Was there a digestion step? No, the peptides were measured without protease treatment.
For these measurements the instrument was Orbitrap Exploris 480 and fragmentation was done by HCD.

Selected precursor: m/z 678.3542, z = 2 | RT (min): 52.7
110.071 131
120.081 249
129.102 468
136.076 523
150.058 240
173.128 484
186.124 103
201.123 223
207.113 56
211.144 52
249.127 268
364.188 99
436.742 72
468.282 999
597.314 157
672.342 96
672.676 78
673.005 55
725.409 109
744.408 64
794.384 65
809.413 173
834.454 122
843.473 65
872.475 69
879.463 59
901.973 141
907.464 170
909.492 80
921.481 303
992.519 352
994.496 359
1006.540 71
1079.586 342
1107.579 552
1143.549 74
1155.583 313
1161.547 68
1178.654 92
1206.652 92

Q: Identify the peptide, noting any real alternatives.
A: SLYASGRTTGIVM, probability 0.99

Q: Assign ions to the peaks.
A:
Imm-Y: 136.08
y1: 150.06
a2: 173.13
b2: 201.12
y2: 249.13
b3: 364.19
y8: 834.45
y9: 921.48
y10: 992.52
b10: 994.50
a11: 1079.59
b11: 1107.58
y11: 1155.58
a12: 1178.65
b12: 1206.65